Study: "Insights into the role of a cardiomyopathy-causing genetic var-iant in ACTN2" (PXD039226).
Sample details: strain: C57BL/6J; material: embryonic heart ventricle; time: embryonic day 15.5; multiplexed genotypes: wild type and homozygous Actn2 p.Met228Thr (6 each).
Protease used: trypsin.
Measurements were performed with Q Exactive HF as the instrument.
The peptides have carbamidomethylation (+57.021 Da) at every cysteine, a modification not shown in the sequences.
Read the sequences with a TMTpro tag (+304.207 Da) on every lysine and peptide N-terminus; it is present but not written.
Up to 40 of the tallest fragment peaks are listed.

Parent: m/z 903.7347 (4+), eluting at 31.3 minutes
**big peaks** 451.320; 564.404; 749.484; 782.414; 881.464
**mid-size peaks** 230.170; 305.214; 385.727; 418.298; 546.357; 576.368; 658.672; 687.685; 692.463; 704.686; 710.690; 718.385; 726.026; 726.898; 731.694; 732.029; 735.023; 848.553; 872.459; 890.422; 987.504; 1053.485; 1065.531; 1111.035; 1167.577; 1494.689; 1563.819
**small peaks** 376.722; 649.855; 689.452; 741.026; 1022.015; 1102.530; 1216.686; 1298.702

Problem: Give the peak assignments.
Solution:
| m/z | ion |
|---|---|
| 305.214 | whole tag |
| 376.722 | b4-H2O++ |
| 385.727 | b4++ |
| 418.298 | b1+ |
| 451.320 | y1+ |
| 546.357 | b2+ |
| 564.404 | y2+ |
| 649.855 | b9++ |
| 658.672 | b15+++ |
| 687.685 | b16+++ |
| 692.463 | y3+ |
| 718.385 | b10++ |
| 741.026 | b17+++ |
| 749.484 | y4+ |
| 782.414 | b11++ |
| 848.553 | y5+ |
| 872.459 | b13-H2O++ |
| 881.464 | b13++ |
| 987.504 | b15++ |
| 1022.015 | b16-H2O++ |
| 1102.530 | b17-NH3++ |
| 1111.035 | b17++ |
| 1167.577 | b18++ |
| 1298.702 | b9+ |
| 1563.819 | b11+ |

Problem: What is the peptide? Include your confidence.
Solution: IQHSITAQDHQPTPDSCIISMVVGQLK
Certainty: confident

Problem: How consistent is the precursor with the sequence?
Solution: Error in ppm: 0.0 (calculated m/z 903.7347).